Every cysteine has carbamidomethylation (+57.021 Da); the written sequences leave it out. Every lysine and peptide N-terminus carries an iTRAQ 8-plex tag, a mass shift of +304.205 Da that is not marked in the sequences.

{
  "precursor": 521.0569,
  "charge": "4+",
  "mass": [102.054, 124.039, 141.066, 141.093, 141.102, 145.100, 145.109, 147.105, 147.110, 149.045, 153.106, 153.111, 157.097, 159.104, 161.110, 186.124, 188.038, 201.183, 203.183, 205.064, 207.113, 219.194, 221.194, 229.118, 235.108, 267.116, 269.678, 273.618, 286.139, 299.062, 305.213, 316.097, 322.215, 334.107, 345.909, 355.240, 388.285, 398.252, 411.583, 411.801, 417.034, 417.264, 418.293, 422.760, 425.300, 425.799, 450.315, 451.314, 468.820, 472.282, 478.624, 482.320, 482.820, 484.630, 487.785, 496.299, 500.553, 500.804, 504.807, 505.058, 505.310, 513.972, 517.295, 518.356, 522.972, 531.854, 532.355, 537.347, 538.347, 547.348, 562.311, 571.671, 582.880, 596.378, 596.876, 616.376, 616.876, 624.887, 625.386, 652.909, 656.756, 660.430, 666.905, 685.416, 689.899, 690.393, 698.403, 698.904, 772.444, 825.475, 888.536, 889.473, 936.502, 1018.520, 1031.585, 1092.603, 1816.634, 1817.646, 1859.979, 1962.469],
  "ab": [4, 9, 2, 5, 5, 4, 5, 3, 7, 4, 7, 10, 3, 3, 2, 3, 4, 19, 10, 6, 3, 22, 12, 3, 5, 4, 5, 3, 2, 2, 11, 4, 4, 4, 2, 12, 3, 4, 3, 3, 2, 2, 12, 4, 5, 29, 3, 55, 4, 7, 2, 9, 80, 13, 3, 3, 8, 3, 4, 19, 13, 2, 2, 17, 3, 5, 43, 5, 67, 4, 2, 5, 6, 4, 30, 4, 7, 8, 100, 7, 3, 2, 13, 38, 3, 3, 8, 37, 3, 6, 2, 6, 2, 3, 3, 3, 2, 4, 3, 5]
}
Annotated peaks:
y1 +K 451.314
y2 +S 538.347
y2²⁺ 269.678
y3 +F 685.416
y5 +GM(ox) 889.473
y6 +E 1018.520
b1 +L 418.293
b2²⁺ +K 425.799
b3²⁺ +N 482.820
b4²⁺ +V 532.355
b5²⁺ +E 596.876
b6²⁺ +G 625.386
b7²⁺ +M(ox) 698.904
b8²⁺ +F 772.444
y5-CH4SO 825.475
b6-H2O²⁺ 616.376
b6-NH3²⁺ 616.876
b7-H2O²⁺ 689.899
b7-NH3²⁺ 690.393
prec-CH4SO⁴⁺ 505.058
int(GM(ox)) 205.064
int(FS-CO) 207.113
int(VE) 229.118
int(FS) 235.108
int(VEG) 286.139
int(EGM(ox)-H2O) 316.097
int(EGM(ox)) 334.107
int(KN) 547.348
imm E 102.054
tag ion 305.213
prec-CH4SO⁴⁺ iso1 505.310
Matches:
- LKNVEGM(ox)FSK, 0.99
Calculated monoisotopic mass: 2080.2119 Da
Precursor mass error: -6.4 ppm

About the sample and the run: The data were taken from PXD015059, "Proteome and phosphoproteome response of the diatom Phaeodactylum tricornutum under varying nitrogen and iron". The biological source of the sample is Phaeodactylum tricornutum. Recorded for this sample: material: cells; fraction: fraction 2. The measurements were made on LTQ Orbitrap Velos.